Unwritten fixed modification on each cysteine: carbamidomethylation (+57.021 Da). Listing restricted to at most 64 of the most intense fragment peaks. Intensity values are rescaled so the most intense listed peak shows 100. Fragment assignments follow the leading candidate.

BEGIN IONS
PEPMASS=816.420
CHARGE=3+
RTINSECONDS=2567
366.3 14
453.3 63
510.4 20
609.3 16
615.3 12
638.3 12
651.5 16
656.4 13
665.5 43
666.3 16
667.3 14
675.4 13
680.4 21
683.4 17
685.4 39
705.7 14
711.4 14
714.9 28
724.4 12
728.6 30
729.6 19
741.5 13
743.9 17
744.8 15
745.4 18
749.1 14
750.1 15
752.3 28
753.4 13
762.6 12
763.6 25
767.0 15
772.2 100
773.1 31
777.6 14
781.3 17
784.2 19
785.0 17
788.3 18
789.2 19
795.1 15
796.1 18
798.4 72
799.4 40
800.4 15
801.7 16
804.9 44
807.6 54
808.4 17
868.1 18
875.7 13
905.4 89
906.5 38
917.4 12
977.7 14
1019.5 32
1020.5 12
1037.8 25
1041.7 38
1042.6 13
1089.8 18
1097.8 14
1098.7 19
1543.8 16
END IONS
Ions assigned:
y(3) +LPH 366.3
y(5) +DQ 609.3
y(6) +A 680.4
y(8) +PQ 905.4
y(8)++ 453.3
y(9) +N 1019.5
y(9)++ 510.4
b(11)++ 665.5
b(12)++ +V 714.9
b(13)++ +N 772.2
b(17)++ 977.7
b(18)++ +Q 1041.7
b(6)-NH3 685.4
b(11)-H2O++ 656.4
b(15)-H2O++ 875.7
y(8) iso1 906.5
y(9) iso1 1020.5
Interpretation: VTLIQM(+15.99)THFLEVNPQADQLPH
Confidence: 90%
Molecular formula: C109H171N29O33S | Explained intensity: 39% | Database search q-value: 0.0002 | Observed mass: 2446.238 Da | Peptide ends: one end was not made by the enzyme | Residues the ladder does not order: V1-E11, P14-Q15, L19-H21

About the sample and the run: The sample: run type: standard; material: synthetic tryptic peptide pool. Spectra were recorded on Orbitrap Fusion ETD using CID fragmentation. Fragment tolerance: 0.5 m/z. No biological sample was used; the peptides were synthesised.